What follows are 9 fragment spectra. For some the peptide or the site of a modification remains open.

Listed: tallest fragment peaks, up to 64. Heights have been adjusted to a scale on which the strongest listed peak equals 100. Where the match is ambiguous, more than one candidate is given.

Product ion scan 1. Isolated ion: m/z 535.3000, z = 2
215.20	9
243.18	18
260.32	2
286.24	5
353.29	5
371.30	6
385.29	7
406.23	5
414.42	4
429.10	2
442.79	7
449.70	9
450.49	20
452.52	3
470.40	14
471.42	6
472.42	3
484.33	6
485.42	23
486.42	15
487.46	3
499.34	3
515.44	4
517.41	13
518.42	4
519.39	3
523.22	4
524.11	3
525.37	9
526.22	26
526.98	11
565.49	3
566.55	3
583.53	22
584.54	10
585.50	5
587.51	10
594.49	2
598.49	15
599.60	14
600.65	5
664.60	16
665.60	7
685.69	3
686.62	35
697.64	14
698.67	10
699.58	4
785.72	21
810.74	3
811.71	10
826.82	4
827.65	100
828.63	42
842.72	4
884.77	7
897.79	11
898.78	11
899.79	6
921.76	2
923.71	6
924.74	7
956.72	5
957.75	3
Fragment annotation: 827.65 = y7, 828.63 = y7 M+1, 526.22 = parent-H2O 2+, 243.18 = b2, 664.60 = y6, 517.41 = y5, 215.20 = a2, 525.37 = a4, 665.60 = y6 M+1, 923.71 = b8, 406.23 = b3, 956.72 = y8, 518.42 = y5 M+1, 499.34 = y5-H2O, 957.75 = y8 M+1
Likeliest peptide: LEYFSALVK (confidence 85%)
Formula: C52H80N10O14 | Mass error: -0.1 ppm | Measured neutral mass: 1068.585 Da | Order not fixed by the main ion series: S5-V8

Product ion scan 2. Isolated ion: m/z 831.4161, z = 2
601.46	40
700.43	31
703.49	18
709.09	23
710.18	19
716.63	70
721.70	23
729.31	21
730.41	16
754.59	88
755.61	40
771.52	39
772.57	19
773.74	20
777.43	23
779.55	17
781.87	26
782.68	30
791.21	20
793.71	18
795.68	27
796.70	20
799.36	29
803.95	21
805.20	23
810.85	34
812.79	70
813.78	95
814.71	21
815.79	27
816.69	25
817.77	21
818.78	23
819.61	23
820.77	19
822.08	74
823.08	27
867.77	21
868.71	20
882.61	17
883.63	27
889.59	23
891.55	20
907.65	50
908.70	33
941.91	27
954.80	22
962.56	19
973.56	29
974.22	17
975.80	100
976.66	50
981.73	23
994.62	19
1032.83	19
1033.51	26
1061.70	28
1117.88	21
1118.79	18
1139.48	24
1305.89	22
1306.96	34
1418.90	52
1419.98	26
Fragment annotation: no assignments
Likeliest peptide: unassigned
Measured neutral mass: 1660.818 Da

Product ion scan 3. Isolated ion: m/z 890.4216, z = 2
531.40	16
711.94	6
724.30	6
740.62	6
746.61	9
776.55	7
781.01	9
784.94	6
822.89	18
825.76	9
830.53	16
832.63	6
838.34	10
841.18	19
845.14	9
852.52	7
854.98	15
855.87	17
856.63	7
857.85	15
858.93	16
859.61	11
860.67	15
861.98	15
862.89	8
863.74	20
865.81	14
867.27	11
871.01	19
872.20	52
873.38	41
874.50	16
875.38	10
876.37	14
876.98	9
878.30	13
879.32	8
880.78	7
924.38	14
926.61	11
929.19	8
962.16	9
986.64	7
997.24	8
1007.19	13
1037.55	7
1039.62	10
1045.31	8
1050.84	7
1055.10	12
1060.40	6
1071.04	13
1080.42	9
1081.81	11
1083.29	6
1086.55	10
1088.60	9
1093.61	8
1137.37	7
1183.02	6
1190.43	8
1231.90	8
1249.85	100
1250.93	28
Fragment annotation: no assignments
Likeliest peptide: no peptide assigned
Measured neutral mass: 1778.829 Da

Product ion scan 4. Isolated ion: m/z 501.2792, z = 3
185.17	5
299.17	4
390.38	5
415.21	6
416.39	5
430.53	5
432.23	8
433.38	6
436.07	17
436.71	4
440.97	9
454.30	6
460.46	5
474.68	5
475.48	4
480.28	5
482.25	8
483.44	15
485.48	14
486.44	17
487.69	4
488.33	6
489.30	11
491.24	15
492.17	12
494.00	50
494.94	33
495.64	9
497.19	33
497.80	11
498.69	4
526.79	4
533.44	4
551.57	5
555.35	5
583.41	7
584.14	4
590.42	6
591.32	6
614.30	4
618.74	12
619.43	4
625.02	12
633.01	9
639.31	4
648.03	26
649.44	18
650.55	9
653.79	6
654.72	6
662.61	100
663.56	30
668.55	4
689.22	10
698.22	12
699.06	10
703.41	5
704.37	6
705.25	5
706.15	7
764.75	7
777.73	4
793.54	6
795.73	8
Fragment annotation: no assignments
Likeliest peptide: no reliable match
Measured neutral mass: 1500.816 Da

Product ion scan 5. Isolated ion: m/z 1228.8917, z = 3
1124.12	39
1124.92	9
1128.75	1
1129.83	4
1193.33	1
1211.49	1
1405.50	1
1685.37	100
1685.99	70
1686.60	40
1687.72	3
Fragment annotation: no assignments
Likeliest peptide: no confident match
Measured neutral mass: 3683.653 Da

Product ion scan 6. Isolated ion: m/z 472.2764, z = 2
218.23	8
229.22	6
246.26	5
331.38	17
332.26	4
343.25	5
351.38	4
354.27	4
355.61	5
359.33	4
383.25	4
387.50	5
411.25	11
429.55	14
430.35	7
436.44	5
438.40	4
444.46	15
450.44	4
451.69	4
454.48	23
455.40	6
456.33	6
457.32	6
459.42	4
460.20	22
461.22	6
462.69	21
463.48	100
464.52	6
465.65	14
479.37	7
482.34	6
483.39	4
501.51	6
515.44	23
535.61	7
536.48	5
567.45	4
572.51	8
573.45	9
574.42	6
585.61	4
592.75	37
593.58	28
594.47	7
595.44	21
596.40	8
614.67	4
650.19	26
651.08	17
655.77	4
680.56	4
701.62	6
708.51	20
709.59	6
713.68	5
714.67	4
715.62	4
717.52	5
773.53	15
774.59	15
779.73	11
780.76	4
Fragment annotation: 463.48 = parent-H2O 2+, 515.44 = y5, 595.44 = b6-H2O, 331.38 = y3, 444.46 = y4, 429.55 = b4, 411.25 = b4-H2O, 596.40 = b6-H2O M+1, 482.34 = b5-H2O, 614.67 = y6
Likeliest peptide: EEAVALALK (confidence 70%)
Measured neutral mass: 942.538 Da

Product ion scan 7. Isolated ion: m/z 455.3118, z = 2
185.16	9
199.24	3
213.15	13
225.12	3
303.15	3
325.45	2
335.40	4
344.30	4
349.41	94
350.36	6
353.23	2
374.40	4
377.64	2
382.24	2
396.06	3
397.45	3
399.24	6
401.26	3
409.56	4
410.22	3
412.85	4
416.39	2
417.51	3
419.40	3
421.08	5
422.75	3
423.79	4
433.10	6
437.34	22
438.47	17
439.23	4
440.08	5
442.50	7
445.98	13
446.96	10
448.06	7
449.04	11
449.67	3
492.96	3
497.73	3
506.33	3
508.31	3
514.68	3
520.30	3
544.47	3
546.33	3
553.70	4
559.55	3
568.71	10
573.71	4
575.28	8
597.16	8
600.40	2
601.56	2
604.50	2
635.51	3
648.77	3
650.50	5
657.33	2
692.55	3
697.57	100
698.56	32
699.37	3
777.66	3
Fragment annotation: 697.57 = y7, 349.41 = y7 2+, 698.56 = y7 M+1, 213.15 = b2, 185.16 = a2, 650.50 = b7, 600.40 = y6
Likeliest peptide: VLPLLGGIK (confidence 30%)
Measured neutral mass: 908.609 Da

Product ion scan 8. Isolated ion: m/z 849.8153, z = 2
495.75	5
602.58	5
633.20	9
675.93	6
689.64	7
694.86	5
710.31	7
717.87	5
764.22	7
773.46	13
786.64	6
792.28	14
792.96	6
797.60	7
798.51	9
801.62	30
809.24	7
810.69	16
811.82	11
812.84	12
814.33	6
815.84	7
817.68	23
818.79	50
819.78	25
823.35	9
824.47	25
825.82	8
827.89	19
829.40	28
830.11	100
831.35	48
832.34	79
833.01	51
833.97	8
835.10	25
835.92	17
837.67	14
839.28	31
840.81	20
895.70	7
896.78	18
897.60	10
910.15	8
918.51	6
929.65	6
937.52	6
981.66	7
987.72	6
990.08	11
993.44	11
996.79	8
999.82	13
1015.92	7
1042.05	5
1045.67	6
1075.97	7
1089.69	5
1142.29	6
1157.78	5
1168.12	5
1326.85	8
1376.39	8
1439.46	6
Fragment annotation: no assignments
Likeliest peptide: no confident match
Measured neutral mass: 1697.616 Da

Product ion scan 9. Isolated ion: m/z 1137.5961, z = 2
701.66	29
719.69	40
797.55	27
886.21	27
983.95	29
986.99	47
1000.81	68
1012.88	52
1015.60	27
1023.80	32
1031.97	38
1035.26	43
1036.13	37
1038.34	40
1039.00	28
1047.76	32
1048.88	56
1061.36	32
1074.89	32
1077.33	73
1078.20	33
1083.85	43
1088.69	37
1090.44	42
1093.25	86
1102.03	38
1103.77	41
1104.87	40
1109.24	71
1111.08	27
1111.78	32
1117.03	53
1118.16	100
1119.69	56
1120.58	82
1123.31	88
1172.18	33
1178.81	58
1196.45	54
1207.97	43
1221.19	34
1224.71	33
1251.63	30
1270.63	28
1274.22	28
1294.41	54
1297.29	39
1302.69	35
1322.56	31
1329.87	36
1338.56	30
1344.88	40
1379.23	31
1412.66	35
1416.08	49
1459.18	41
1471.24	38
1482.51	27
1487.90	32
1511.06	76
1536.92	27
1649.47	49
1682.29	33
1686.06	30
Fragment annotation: no assignments
Likeliest peptide: unknown
Measured neutral mass: 2273.178 Da

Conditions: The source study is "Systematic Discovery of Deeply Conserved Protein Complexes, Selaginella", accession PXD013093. Source organism: Selaginella moellendorffii. Digestion enzyme: trypsin. MS instrument: Orbitrap Fusion Lumos. The fragment scans are low resolution (about ±0.5 m/z).